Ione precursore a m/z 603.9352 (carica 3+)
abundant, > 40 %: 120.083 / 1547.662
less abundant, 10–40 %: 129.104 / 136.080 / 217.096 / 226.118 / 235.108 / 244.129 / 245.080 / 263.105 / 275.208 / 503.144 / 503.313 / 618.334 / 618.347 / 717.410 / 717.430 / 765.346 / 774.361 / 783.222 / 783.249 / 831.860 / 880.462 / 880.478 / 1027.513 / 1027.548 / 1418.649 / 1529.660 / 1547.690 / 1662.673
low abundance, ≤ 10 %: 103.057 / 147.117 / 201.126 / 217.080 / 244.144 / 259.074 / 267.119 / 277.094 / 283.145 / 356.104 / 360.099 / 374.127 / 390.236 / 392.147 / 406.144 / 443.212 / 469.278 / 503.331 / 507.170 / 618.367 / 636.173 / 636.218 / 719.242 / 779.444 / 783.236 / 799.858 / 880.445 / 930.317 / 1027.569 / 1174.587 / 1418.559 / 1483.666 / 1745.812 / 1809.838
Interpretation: FDEDEM(ox)FYVDLDKK 99%
Modifications: oxidation on M6
Formula: C81H116N16O29S
Monoisotopic mass: 1808.7815 Da
Protein match: HLA class II histocompatibility antigen, DP alpha 1 chain (HLA-DPA1, P20036)
Protein positions: 57-70
Observed mass: 1808.784 Da
Residues the ladder does not order: none
Annotation:
275.208 y2
390.236 y3
503.313 y4
618.347 y5
717.410 y6
880.478 y7
1027.548 y8
1174.587 y9
1418.649 y11
1547.690 y12
774.361 y12^2+
831.860 y13^2+
263.105 b2
392.147 b3
507.170 b4
636.218 b5
783.249 b6
930.317 b7
129.104 y1-H2O
1529.660 y12-H2O
765.346 y12-H2O^2+
235.108 a2
244.129 int. DK
443.212 int. VDLD
120.083 imm F

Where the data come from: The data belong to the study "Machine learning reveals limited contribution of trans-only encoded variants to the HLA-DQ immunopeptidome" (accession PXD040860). The sample was sourced from Homo sapiens. These are peptides measured without any protease digest. Data were collected on TripleTOF 5600.